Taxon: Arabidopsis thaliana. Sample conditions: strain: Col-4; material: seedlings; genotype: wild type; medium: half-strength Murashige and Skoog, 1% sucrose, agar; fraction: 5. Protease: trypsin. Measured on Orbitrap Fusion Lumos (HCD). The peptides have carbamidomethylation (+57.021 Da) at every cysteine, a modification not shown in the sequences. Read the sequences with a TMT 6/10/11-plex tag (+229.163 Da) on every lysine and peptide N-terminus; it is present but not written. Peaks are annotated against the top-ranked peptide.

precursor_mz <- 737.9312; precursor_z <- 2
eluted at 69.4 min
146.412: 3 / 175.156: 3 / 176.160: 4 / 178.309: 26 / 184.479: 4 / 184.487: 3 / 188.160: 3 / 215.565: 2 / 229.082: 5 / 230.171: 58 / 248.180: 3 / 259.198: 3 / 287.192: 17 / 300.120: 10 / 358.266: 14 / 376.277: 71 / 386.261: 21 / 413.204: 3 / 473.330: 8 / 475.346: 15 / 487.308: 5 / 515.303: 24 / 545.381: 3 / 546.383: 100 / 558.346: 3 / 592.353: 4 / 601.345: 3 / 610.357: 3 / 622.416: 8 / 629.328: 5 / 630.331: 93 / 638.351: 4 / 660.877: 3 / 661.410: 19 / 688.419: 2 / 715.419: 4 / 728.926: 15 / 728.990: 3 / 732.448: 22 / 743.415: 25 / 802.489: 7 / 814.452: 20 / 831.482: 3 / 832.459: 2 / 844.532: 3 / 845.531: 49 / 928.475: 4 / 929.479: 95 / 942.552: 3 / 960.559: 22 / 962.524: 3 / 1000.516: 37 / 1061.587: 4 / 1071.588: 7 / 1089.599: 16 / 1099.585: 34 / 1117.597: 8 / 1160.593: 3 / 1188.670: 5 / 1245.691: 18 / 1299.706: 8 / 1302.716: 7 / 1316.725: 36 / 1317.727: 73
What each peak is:
- 230.171: whole tag
- 259.198: a1
- 287.192: b1
- 358.266: a2
- 376.277: y1
- 386.261: b2
- 475.346: y2
- 487.308: a3
- 515.303: b3
- 546.383: y3
- 630.331: b4
- 661.410: y4
- 715.419: y5-17
- 728.926: precursor-18^2
- 732.448: y5
- 743.415: b5
- 814.452: b6
- 845.531: y6
- 929.479: b7
- 942.552: y7-18
- 960.559: y7
- 1000.516: b8
- 1071.588: y8-18
- 1089.599: y8
- 1099.585: b9
- 1188.670: y9
Candidates, best first:
* GVEDLADAVK, 99%
Mods: only the fixed ones | Chemical formula: C59[13C]8H113N13[15N]2O21 | Monoisotopic mass: 1473.8445 Da | Share of listed intensity explained: 73% | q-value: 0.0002 | Observed mass: 1473.848 Da | Residues the ladder does not order: none